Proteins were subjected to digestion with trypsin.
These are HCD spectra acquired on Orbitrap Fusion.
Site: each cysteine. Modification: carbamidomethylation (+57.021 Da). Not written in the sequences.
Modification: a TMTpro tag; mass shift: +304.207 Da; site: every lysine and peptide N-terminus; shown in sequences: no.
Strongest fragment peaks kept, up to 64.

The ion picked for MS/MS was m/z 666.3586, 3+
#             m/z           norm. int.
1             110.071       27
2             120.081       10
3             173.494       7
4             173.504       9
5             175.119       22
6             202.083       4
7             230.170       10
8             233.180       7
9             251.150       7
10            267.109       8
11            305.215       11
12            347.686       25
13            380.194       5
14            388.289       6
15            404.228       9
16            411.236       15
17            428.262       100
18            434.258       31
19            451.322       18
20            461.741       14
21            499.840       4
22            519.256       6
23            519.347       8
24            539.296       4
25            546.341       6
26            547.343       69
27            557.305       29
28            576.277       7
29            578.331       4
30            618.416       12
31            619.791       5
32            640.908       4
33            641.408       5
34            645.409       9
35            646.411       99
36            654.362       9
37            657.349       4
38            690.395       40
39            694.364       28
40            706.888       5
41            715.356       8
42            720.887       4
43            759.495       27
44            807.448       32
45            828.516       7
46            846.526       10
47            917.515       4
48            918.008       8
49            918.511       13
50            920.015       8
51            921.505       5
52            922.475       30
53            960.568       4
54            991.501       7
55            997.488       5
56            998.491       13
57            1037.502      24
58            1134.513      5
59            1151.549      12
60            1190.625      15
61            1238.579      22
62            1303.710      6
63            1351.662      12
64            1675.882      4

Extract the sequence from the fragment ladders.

The precursor m/z of 666.3586 at charge 3+ translates to a neutral mass of 1996.054 Da.

y ladder (C-terminus first), start = water + proton (19.018):
y1 175.119: +156.101 = R
y(n) 428.262: +253.143 = a gap (could be P + R, in either order)
y(n) 557.305: +129.043 = E
y(n) 694.364: +137.059 = H
y(n) 807.448: +113.084 = L/I
y(n) 922.475: +115.027 = D
y(n) 1037.502: +115.027 = possibly D
y(n) 1151.549: +114.047 = N
y(n) 1238.579: +87.030 = S
y(n) 1351.662: +113.083 = L/I
Whole peptide (MH+) minus the last y ion: 645.40 = a gap that this step does not resolve

b ions: N-terminus first, starting mass one proton (1.007):
b1 434.258: +433.251 = E with the terminal +304.21
b2 547.343: +113.085 = L/I
b3 646.411: +99.068 = V
b4 759.495: +113.084 = L/I
b5 846.526: +87.031 = S
b6 960.568: +114.042 = N
b8 1190.625: +230.057 = possibly D + D
b9 1303.710: +113.085 = L/I

Reading, N- to C-terminus: ELVLSN[115.027]DLHE[253.143]R (unresolved stretches are given as masses). L is written for L/I.

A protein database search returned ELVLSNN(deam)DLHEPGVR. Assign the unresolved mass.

N(deam) accounts for the 115.027 gap (calc. 115.027).
PGV accounts for the 253.143 gap (calc. 253.143).
Calculated mass 1996.055 Da; observed 1996.054 Da.

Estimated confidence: 99%
Annotation:
m/z 428.26: y4+
m/z 646.41: b3+
m/z 547.34: b2+
m/z 807.45: y7+
m/z 434.26: b1+
m/z 922.48: y8+
m/z 557.31: y5+
m/z 694.36: y6+
m/z 759.50: b4+
m/z 110.07: H immonium
m/z 347.69: y6++
m/z 1037.50: y9+
m/z 1238.58: y11+
m/z 175.12: y1+
m/z 1190.63: b8+
m/z 411.24: y4-NH3+
m/z 461.74: y8++
m/z 618.42: a3+
m/z 1151.55: y10+
m/z 1351.66: y12+
m/z 305.22: whole tag
m/z 846.53: b5+
m/z 404.23: y7++
m/z 267.11: internal-HE
m/z 519.35: a2+
m/z 251.15: internal-LH
m/z 828.52: b5-H2O+
m/z 576.28: y10++
m/z 1303.71: b9+
m/z 519.26: y9++
m/z 1134.51: y10-NH3+
m/z 619.79: y11++
m/z 380.19: internal-LHE
m/z 539.30: y5-H2O+
m/z 960.57: b6+
m/z 202.08: internal-SN
m/z 720.89: b10++